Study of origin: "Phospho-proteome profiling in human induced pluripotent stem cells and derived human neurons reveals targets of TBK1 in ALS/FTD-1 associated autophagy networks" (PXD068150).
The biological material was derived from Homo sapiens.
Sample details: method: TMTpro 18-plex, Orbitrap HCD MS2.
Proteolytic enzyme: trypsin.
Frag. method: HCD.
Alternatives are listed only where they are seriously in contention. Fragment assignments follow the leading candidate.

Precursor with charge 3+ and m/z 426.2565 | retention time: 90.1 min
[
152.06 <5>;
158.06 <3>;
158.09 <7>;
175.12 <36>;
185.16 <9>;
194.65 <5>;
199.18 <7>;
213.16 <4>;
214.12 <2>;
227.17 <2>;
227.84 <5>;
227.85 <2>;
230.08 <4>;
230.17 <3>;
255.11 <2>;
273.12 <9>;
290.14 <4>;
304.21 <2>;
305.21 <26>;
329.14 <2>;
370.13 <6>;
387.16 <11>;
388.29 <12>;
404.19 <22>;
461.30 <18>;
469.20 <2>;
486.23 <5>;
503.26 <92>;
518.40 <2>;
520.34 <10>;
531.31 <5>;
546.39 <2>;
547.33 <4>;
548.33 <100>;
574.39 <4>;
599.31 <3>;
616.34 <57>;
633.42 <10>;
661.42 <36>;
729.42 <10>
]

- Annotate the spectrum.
  * 158.09 = y1-NH3+
* 175.12 = y1+
* 185.16 = int(IV-CO)
* 199.18 = int(II-CO)
* 213.16 = int(IV)
* 214.12 = int(VN)
* 227.17 = int(II)
* 230.08 = int(ND)
* 273.12 = y2-NH3+
* 290.14 = y2+
* 305.21 = cleaved tag
* 329.14 = int(VND)
* 387.16 = y3-NH3+
* 404.19 = y3+
* 486.23 = y4-NH3+
* 503.26 = y4+
* 518.40 = int(K[+304.2071]I-CO)
* 520.34 = a2+
* 531.31 = b2-NH3+
* 546.39 = int(K[+304.2071]I)
* 548.33 = b2+
* 599.31 = y5-NH3+
* 616.34 = y5+
* 633.42 = a3+
* 661.42 = b3+
* 729.42 = y6+

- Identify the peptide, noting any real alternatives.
  #1 DK[+304.2071]IIVNDR, probability 99%

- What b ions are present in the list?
  b2 and b3.

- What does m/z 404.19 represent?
  The ion observed at m/z 404.19 is y3+. It represents the last 3 residues (NDR), charge 1+.

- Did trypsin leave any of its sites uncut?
  1, located after K2.

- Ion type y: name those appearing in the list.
  y1, y2, y3, y4, y5 and y6.